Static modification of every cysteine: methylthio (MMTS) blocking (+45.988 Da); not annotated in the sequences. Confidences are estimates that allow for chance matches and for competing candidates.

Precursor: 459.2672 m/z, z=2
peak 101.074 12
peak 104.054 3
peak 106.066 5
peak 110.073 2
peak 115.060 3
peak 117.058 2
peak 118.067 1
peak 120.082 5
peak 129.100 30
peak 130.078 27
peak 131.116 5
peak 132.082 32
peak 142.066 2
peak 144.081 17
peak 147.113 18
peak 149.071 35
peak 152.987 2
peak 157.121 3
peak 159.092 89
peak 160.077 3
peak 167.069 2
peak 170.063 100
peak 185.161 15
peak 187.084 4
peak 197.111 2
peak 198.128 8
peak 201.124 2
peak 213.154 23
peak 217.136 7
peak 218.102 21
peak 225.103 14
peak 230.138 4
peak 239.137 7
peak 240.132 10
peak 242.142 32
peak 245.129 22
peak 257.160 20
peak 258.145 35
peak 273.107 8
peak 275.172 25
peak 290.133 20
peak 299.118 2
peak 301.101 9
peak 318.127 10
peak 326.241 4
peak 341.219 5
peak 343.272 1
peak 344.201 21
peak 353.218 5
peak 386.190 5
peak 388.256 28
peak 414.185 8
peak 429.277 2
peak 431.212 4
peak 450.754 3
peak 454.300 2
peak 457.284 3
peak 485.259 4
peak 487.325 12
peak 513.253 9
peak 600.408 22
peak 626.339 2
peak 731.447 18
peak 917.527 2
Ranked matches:
1. WMLVIQK 99%
Modified residues: none | Theoretical neutral mass: 916.5204 Da | Mass error: -0.7 ppm | Bond coverage: 6 of 6 | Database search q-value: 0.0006 | Order taken from the database: none
Identified fragments:
peak 101.074 12 ?
peak 104.054 3 imm. M
peak 106.066 5 ?
peak 110.073 2 ?
peak 115.060 3 ?
peak 117.058 2 ?
peak 118.067 1 ?
peak 120.082 5 ?
peak 129.100 30 ?
peak 130.078 27 ?
peak 131.116 5 ?
peak 132.082 32 ?
peak 142.066 2 ?
peak 144.081 17 ?
peak 147.113 18 y1
peak 149.071 35 ?
peak 152.987 2 ?
peak 157.121 3 ?
peak 159.092 89 imm. W
peak 160.077 3 ?
peak 167.069 2 ?
peak 170.063 100 ?
peak 185.161 15 ?
peak 187.084 4 ?
peak 197.111 2 ?
peak 198.128 8 ?
peak 201.124 2 ?
peak 213.154 23 ?
peak 217.136 7 ?
peak 218.102 21 ?
peak 225.103 14 ?
peak 230.138 4 ?
peak 239.137 7 ?
peak 240.132 10 ?
peak 242.142 32 ?
peak 245.129 22 ?
peak 257.160 20 y2-H2O
peak 258.145 35 y2-NH3
peak 273.107 8 ?
peak 275.172 25 y2
peak 290.133 20 a2
peak 299.118 2 ?
peak 301.101 9 ?
peak 318.127 10 b2
peak 326.241 4 ?
peak 341.219 5 int VIQ
peak 343.272 1 ?
peak 344.201 21 int MLV
peak 353.218 5 ?
peak 386.190 5 ?
peak 388.256 28 y3
peak 414.185 8 ?
peak 429.277 2 ?
peak 431.212 4 b3
peak 450.754 3 parent-NH3 2+
peak 454.300 2 int LVIQ
peak 457.284 3 int MLVI
peak 485.259 4 ?
peak 487.325 12 y4
peak 513.253 9 ?
peak 600.408 22 y5
peak 626.339 2 ?
peak 731.447 18 y6
peak 917.527 2 parent

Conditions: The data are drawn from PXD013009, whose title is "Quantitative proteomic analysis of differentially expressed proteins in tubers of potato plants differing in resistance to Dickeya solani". The sample derives from Solanum tuberosum. The study compares tuber proteomes of potato cultivars and diploid Solanum hybrid clones that are highly resistant or susceptible to the soft-rot bacterium Dickeya solani. Tubers were wounded and inoculated with bacteria, mock-inoculated with water, or left intact, and sampled 8 hours later for label-free proteomics. Lyophilized tuber tissue solubilized in ammonium bicarbonate/SDS, acetone precipitated, Lys-C and trypsin digested; nanoACQUITY BEH C18 nano-LC (5-35% acetonitrile, 180 min) coupled to Q Exactive, data-dependent MS/MS. The sample: material: tuber tissue. Cleavage enzyme: trypsin. Instrument = Q Exactive.